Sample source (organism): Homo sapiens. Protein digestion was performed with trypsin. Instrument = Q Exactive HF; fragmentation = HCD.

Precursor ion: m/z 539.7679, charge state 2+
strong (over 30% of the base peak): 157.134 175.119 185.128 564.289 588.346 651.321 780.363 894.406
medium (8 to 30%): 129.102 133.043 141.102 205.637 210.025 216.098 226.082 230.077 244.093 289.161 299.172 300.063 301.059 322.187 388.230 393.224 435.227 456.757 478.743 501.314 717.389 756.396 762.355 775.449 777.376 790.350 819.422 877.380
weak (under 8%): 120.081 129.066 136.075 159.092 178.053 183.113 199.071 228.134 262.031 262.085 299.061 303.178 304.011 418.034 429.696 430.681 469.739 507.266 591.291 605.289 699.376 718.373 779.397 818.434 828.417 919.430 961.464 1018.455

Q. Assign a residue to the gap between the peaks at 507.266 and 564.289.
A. The interval measures 57.023 and matches glycine (G), residue mass 57.021.

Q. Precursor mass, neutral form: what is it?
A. 1077.521 Da, the result of (m/z minus 1.00728) times 2.

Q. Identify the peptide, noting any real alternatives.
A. ALNESGNAFR
Match confidence: 99%

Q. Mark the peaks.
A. immonium F at 120.081 | a2 at 157.134 | y1 at 175.119 | b2 at 185.128 | int. NE-CO at 216.098 | int. NE-H2O at 226.082 | int. LN at 228.134 | int. NE at 244.093 | b3 at 299.172 | y2 at 322.187 | y3 at 393.224 | y4 at 507.266 | y5 at 564.289 | y6 at 651.321 | y7-H2O at 762.355 | y7 at 780.363 | y8-NH3 at 877.380 | y8 at 894.406

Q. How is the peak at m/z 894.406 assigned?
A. It is y8 at m/z 894.406: the last 8 residues (NESGNAFR), charge 1+.

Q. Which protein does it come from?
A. Zinc finger protein 840 (ZNF840P, A6NDX5), residues 124 to 133.

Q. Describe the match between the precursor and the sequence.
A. Taking 539.7674 as the calculated m/z, the error equals +0.9 ppm.

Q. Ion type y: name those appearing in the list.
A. y1, y2, y3, y4, y5, y6, y7 and y8.